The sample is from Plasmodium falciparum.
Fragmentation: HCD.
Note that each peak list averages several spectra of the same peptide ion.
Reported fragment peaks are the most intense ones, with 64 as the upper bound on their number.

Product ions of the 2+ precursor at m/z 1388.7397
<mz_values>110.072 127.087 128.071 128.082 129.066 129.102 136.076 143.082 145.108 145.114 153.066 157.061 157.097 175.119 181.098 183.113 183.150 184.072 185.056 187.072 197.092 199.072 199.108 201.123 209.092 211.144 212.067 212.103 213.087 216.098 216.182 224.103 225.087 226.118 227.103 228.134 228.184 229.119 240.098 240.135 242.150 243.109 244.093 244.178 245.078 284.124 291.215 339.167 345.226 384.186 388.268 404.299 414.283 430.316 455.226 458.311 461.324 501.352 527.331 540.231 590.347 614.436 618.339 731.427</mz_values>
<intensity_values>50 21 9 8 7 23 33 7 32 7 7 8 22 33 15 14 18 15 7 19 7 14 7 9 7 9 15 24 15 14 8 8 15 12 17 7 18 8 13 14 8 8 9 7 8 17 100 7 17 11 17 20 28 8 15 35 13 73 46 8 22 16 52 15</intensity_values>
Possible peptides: {"[iTRAQ4plex]-VTLC[Carbamidomethyl]IYGPPTEDFPEGLELPIK[iTRAQ4plex]": 0.90}
Modified residues: an iTRAQ 4-plex tag on the N-terminus, carbamidomethylation on C4 and an iTRAQ 4-plex tag on K22
Elemental formula: C123[13C]6H202N26[15N]2O37S
Calculated monoisotopic mass: 2775.4648 Da
Matched intensity: 40%
Order not shown by the fragments: Y6-E18
Identified fragments: imm. Y = 136.076, tag ion = 145.108, a1 = 216.182, b1 = 244.178, int PEG = 284.124, y1 = 291.215, b2 = 345.226, y2 = 404.299, a3 = 430.316, b3 = 458.311, y3 = 501.352, int PPTED = 540.231, a4 = 590.347, y4 = 614.436, b4 = 618.339, b5 = 731.427